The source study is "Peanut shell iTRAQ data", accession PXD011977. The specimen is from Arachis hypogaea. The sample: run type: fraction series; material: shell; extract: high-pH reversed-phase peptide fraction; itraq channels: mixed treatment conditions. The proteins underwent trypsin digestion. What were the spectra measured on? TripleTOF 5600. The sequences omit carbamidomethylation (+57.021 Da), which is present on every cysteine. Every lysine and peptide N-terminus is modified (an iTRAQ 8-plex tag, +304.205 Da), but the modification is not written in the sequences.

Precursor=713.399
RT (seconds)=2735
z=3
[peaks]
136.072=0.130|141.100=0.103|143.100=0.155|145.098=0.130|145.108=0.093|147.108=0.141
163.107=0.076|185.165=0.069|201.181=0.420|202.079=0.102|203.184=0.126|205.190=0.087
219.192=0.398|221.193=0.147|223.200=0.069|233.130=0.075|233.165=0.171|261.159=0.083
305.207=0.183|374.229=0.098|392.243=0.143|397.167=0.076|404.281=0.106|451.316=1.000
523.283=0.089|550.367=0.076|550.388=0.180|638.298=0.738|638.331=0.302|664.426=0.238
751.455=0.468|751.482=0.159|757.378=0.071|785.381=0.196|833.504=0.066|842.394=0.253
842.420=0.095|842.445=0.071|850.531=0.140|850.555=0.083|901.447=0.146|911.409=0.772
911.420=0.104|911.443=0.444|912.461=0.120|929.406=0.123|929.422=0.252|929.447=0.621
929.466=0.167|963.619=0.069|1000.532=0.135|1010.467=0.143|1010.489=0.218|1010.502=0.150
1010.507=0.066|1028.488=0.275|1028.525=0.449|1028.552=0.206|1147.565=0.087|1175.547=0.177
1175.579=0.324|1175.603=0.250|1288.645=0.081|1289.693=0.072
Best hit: SMDFGSVFLVSNVK
Est. probability: 99%
Calculated mass: 2137.1703 Da
Matched intensity: 33%
Bond coverage: 12 of 13
Protein: Ribonuclease (Ahy_B03g063846, A0A444ZY78)
Species: Arachis hypogaea
Marked peaks: 392.243 b1, 451.316 y1, 523.283 b2, 550.388 y2, 664.426 y3, 751.455 y4, 757.378 a4, 785.381 b4, 833.504 y5-NH3, 842.394 b5, 850.531 y5, 911.420 b6-H2O, 929.422 b6, 963.619 y6, 1010.489 b7-H2O, 1028.488 b7, 1147.565 a8, 1175.579 b8, 1288.645 b9